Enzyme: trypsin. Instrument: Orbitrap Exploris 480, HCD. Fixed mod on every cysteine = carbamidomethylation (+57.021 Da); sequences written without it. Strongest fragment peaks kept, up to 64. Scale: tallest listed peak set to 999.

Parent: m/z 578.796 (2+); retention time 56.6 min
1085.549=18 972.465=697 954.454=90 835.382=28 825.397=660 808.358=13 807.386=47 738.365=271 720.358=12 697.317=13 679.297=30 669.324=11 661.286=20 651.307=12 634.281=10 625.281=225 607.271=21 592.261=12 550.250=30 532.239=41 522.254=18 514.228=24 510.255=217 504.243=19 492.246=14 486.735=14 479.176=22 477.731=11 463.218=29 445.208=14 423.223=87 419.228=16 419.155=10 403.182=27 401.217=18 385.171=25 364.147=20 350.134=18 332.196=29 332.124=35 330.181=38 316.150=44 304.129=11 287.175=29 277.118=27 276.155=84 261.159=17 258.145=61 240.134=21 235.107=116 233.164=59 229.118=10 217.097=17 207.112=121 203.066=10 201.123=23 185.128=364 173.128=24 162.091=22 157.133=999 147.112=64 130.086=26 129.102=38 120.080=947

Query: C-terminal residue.
K = lysine.

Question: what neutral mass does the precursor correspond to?
From (m/z − 1.00728) × 2 we get 1155.577 Da.

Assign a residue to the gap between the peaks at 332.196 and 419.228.
Observed difference: 87.032. Matching residue: serine (S). Residue mass: 87.032.

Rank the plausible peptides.
ALFSLDSFEK (prob. 99%)

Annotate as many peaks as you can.
147.112 y1 +K | 276.155 y2 +E | 423.223 y3 +F | 510.255 y4 +S | 625.281 y5 +D | 738.365 y6 +L | 825.397 y7 +S | 972.465 y8 +F | 486.735 y8^2 | 1085.549 y9 +L | 185.128 b2 +AL | 332.196 b3 +F | 419.228 b4 +S | 129.102 y1-H2O | 130.086 y1-NH3 | 258.145 y2-H2O | 492.246 y4-H2O | 607.271 y5-H2O | 720.358 y6-H2O | 807.386 y7-H2O | 954.454 y8-H2O | 477.731 y8-H2O^2 | 401.217 b4-H2O | 157.133 a2 | 173.128 internal SL-CO | 201.123 internal SL | 203.066 internal DS | 207.112 internal FS-CO | 217.097 internal FS-H2O | 229.118 internal LD | 233.164 internal LF-CO | 235.107 internal FS | 261.159 internal LF | 277.118 internal FE | 316.150 internal SLD | 332.124 internal DSF-H2O | 350.134 internal DSF | 364.147 internal SFE | 403.182 internal SLDS | 463.218 internal FSLD | 479.176 internal DSFE | 120.080 imm. F

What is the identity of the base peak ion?
m/z 157.133, ion a2, the first 2 residues (AL), charge 1+, minus CO.